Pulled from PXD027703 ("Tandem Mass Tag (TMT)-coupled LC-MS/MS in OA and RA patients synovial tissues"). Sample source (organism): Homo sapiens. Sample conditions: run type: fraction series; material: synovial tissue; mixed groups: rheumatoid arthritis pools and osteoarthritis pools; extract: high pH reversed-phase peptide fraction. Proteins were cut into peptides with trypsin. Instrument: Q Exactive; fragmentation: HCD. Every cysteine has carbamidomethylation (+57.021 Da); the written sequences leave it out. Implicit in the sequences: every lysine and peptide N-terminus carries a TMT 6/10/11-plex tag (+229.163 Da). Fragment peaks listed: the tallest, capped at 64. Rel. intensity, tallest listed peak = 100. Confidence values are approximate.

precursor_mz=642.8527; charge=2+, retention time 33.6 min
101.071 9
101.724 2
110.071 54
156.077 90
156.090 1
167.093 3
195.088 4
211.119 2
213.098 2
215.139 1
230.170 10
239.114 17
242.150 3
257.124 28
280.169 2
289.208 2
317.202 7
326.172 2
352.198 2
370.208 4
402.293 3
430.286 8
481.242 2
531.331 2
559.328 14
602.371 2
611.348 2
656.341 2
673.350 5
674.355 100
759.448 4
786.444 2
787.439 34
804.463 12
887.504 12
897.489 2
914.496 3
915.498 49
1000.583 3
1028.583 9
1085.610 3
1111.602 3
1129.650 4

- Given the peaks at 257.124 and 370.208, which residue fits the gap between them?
  Between the peaks lies a gap of 113.084, matching leucine or isoleucine (L/I), for which the residue mass is 113.084.

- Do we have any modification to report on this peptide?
  Negative.

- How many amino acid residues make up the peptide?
  A total of 9 residues.

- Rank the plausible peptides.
  SLEDLQLTH
Posterior probability: 0.99
Alternative assignments: n/a

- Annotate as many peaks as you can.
  156.077 y(1), 257.124 y(2), 370.208 y(3), 611.348 y(5), 317.202 b(1), 430.286 b(2), 559.328 b(3), 674.355 b(4), 787.439 b(5), 915.498 b(6), 1028.583 b(7), 239.114 y(2)-H2O, 352.198 y(3)-H2O, 481.242 y(4)-NH3, 656.341 b(4)-H2O, 897.489 b(6)-H2O, 289.208 a(1), 402.293 a(2), 531.331 a(3), 759.448 a(5), 887.504 a(6), 1000.583 a(7), 215.139 LT internal, 242.150 LQ internal, 101.071 imm Q, 110.071 imm H, 230.170 tag ion

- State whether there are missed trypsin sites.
  No missed sites.